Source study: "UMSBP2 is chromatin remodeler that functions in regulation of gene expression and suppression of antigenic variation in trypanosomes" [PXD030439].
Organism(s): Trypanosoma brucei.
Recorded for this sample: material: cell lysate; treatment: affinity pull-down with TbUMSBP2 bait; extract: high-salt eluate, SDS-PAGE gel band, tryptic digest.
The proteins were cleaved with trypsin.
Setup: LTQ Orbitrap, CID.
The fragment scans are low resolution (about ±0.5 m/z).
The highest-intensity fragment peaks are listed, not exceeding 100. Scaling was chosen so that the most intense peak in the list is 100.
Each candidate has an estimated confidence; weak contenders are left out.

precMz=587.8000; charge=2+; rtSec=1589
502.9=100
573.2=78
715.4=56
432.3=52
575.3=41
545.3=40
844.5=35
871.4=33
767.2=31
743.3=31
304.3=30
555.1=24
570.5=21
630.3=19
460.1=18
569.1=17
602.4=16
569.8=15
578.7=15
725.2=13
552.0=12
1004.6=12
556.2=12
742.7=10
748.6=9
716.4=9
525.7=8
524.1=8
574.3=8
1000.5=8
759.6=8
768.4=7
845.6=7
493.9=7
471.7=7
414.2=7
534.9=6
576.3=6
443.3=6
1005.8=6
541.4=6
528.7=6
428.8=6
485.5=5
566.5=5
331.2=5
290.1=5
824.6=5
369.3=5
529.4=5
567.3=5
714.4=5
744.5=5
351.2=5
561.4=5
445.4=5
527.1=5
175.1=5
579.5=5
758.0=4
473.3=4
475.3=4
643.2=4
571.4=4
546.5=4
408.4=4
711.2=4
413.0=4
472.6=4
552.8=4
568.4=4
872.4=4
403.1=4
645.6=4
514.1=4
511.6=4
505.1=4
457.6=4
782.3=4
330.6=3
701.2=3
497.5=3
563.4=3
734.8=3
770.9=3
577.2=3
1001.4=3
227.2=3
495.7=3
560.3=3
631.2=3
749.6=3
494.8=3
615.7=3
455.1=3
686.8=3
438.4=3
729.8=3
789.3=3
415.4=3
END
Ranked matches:
  GLC[Carbamidomethyl]EIGLQER (almost certain)
Monoisotopic mass: 1173.5812 Da
Mass error: +3.6 ppm
Explained intensity: 58%
Bond coverage: 8 of 9
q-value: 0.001
Source protein: Fatty acyl CoA synthetase, putative (Tb10.70.4200, Q38BS1)
Observed mass: 1173.585 Da
Residues the ladder does not order: G1-L2
Fragment ions:
m/z 175.1: y_1
m/z 304.3: y_2
m/z 331.2: b_3
m/z 432.3: y_3
m/z 460.1: b_4
m/z 502.9: y_8++
m/z 545.3: y_4
m/z 546.5: y_4 iso1
m/z 555.1: b_5-H2O
m/z 573.2: b_5
m/z 574.3: b_5 iso1
m/z 578.7: precursor-H2O++
m/z 602.4: y_5
m/z 630.3: b_6
m/z 631.2: b_6 iso1
m/z 715.4: y_6
m/z 716.4: y_6 iso1
m/z 725.2: b_7-H2O
m/z 743.3: b_7
m/z 744.5: b_7 iso1
m/z 844.5: y_7
m/z 845.6: y_7 iso1
m/z 871.4: b_8
m/z 872.4: b_8 iso1
m/z 1000.5: b_9
m/z 1001.4: b_9 iso1
m/z 1004.6: y_8